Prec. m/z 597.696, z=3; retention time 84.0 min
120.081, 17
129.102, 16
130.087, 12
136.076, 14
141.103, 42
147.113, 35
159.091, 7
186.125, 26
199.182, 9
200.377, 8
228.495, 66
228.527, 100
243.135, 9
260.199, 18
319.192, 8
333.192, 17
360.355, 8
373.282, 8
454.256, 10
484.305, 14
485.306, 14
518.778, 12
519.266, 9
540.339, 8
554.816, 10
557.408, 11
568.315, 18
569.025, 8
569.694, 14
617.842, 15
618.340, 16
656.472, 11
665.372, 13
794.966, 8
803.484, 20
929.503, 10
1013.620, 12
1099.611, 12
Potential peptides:
1. (+57.02)-KALTGHLEEVVLALLK | toss-up
2. K(+57.02)ALTGHLEEVVLALLK | toss-up
Protein: Annexin A1 (ANXA1, P04083)
Location: 98-113
Protein's organism: Homo sapiens
Neutral mass: 1790.066 Da
Peaks accounted for (top candidate):
mz,ion
129.102,y1-H2O
130.087,y1-NH3
147.113,y1
186.125,b1
260.199,y2
333.192,b6++
373.282,y3
454.256,b8++
518.778,b9++
557.408,y5
568.315,b10++
617.842,b11++
618.340,b11++ 13C
656.472,y6
665.372,b6
794.966,y15-NH3++
803.484,y15++
1013.620,y9

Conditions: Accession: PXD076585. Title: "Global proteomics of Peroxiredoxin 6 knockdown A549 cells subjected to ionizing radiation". The sample was obtained from Homo sapiens. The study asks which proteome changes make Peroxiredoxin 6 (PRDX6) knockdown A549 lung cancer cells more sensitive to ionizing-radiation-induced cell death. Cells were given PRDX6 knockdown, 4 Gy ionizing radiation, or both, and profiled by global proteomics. Sample details: strain: A549; material: cells. Protease for the digest: trypsin. Mass spectrometer: Orbitrap Exploris 480. Fragmentation method: HCD.